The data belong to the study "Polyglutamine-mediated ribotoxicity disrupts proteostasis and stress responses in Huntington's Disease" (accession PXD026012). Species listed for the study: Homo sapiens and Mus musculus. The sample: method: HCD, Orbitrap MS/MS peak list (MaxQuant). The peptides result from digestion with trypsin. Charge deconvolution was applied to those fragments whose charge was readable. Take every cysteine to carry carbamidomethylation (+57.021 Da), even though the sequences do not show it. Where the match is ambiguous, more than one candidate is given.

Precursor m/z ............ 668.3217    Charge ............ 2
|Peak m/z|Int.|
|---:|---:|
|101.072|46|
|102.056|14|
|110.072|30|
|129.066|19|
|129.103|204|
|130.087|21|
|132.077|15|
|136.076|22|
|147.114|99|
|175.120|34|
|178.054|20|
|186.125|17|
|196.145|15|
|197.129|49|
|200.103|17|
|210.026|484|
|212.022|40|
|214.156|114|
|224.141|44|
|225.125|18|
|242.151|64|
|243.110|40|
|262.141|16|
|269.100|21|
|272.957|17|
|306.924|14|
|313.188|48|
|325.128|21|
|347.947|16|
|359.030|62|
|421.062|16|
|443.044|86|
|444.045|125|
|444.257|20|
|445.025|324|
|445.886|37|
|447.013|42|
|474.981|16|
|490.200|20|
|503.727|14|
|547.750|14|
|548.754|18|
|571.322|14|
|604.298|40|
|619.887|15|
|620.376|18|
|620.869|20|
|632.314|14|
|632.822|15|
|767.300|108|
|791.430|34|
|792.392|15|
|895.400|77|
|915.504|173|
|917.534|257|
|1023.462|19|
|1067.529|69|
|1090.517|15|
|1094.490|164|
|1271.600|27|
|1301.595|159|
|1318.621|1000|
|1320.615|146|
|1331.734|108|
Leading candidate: unknown